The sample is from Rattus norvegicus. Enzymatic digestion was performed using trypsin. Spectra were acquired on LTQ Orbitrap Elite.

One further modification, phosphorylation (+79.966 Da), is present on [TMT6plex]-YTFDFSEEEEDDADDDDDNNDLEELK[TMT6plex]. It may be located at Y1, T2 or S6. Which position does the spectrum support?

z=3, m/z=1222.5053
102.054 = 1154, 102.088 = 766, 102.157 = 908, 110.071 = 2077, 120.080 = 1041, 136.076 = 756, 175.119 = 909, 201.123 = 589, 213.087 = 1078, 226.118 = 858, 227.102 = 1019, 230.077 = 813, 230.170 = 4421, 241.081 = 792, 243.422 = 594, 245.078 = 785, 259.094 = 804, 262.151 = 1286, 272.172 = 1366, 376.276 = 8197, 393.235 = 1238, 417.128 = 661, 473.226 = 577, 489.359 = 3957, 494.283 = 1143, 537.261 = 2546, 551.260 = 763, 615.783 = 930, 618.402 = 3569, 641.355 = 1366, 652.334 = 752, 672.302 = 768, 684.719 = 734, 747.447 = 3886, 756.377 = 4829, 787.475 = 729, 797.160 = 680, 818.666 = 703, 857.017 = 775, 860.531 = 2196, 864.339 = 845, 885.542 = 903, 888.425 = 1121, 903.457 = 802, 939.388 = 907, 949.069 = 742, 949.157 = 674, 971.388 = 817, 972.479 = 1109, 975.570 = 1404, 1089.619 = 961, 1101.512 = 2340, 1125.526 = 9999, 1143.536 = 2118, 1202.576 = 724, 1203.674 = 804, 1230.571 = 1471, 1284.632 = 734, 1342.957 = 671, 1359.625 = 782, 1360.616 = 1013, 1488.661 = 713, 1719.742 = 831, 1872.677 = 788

The position is S6, as in [TMT6plex]-YTFDFS[Phospho]EEEEDDADDDDDNNDLEELK[TMT6plex]. Evidence: b2 at 494.283, b3 at 641.355 and b4 at 756.377. Fits S6. Does not fit T2. On the basis of b1 at 393.235, b3 at 641.355 and b4 at 756.377, the site that fits is S6, not Y1.

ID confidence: very strong
Labelled peaks:
mz,ion
102.05,E immonium
120.08,F immonium
136.08,Y immonium
230.08,DN internal
230.17,tag ion
241.08,EE-H2O internal
245.08,ED internal
259.09,EE internal
376.28,y1
393.24,b1
417.13,DDAD internal
489.36,y2
494.28,b2
618.40,y3
641.36,b3
747.45,y4
756.38,b4
860.53,y5
903.46,b5
972.48,b6-H3PO4
975.57,y6
1089.62,y7
1101.51,b7-H3PO4
1230.57,b8-H3PO4
1488.66,b10-H3PO4